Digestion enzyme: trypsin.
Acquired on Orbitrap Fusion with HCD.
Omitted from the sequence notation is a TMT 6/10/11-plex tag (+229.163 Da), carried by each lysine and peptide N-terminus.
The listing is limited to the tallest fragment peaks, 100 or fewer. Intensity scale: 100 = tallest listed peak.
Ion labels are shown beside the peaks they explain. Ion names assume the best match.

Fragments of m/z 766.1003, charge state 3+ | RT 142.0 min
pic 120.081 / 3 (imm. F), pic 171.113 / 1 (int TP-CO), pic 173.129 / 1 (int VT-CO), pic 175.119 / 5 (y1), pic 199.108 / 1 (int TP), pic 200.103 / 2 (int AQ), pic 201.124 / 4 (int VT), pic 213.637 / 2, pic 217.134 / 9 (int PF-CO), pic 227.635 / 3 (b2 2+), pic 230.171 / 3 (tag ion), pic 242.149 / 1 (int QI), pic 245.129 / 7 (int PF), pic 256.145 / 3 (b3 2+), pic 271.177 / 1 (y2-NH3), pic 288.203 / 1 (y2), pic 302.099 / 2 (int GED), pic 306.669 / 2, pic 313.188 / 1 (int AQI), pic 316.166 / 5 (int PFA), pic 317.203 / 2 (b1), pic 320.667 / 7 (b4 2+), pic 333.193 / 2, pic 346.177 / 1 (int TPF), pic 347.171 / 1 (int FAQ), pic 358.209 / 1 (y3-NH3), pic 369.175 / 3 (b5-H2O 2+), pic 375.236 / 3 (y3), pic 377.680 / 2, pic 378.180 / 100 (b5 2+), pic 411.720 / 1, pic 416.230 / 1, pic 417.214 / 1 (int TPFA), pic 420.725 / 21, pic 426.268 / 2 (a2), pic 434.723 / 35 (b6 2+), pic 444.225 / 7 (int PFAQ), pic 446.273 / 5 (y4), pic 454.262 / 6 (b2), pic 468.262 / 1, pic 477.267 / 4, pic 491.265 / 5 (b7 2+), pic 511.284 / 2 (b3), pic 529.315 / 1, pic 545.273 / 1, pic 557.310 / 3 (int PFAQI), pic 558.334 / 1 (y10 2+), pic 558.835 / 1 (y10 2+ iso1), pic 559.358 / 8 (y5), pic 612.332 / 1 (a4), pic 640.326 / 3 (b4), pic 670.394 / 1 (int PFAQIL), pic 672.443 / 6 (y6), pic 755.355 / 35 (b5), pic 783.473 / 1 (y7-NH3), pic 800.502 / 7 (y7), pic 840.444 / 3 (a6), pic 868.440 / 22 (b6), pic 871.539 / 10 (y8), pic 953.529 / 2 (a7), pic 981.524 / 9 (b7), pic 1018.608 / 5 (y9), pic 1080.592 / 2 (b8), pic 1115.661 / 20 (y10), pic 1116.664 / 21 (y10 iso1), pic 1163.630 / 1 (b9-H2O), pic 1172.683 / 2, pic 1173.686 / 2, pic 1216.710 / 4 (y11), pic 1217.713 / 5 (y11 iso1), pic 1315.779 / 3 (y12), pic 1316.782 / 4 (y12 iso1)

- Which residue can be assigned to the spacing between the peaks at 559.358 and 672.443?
  With a residue mass of 113.084, leucine or isoleucine (L/I) matches the gap of 113.085.

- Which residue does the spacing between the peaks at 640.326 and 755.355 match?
  The interval measures 115.029 and matches aspartate (D), residue mass 115.027.

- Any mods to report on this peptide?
  None to report.

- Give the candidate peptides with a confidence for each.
  * SHGEDLIVTPFAQILASLR: 0.99

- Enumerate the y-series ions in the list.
  y1, y2, y3, y4, y5, y6, y7, y8, y9, y10, y11 and y12.

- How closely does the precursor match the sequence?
  Expected m/z 766.1003; deviation 0.0 ppm.

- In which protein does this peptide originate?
  3',5'-cyclic-AMP phosphodiesterase, isoform F (dnc, Q8IRU4), residues 49 to 67; the same sequence is also encoded elsewhere (other genes: 3).

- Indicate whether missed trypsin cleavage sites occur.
  None were missed.